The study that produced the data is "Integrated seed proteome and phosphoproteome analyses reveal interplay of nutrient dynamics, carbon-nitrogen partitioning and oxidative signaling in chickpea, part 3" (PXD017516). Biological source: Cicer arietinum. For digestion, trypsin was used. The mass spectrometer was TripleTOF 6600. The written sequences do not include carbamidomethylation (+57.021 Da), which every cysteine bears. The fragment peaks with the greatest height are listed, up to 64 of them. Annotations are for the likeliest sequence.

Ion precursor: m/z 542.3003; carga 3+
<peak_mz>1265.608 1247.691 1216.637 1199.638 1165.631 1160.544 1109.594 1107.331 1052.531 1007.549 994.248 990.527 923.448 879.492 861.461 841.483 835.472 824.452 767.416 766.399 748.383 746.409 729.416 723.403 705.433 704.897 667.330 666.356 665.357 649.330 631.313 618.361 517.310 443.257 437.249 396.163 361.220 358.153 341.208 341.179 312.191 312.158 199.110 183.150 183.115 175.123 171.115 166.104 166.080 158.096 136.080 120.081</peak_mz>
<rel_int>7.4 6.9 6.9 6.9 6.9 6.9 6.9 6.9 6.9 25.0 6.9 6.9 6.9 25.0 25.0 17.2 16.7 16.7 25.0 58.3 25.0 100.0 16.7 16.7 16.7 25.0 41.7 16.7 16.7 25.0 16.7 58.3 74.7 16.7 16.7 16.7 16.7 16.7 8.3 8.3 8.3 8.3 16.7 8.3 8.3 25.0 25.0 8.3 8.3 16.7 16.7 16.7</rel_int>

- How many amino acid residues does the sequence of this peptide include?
  Its length is 15 residues.

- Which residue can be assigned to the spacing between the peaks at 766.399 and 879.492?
  The gap equals 113.093 and corresponds to leucine or isoleucine (L/I), which has a residue mass of 113.084.

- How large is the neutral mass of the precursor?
  Result 1623.879 Da; calc: (m/z − 1.00728) × 3.

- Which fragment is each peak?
  746.41 = y7 | 517.31 = y5 | 618.36 = y6 | 766.40 = b7 | 667.33 = b6 | 171.12 = a2 | 649.33 = b6-H2O | 704.90 = y13-H2O(2+) | 748.38 = b7-H2O | 861.46 = b8-H2O | 879.49 = b8 | 1007.55 = b9 | 841.48 = y8-H2O | 199.11 = b2 | 361.22 = y3 | 443.26 = y4-NH3 | 990.53 = b9-NH3 | 1165.63 = b11 | 1199.64 = y11-NH3 | 1216.64 = y11

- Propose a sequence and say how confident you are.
  TPPIEEVIQTGVVSR (near certain)

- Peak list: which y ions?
  y3, y5, y6, y7 and y11.

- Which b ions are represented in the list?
  b2, b6, b7, b8, b9 and b11.

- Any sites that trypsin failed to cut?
  Missed cleavages: none.

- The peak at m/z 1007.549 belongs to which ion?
  What appears at m/z 1007.549 is b9, namely the first 9 residues (TPPIEEVIQ), charge 1+.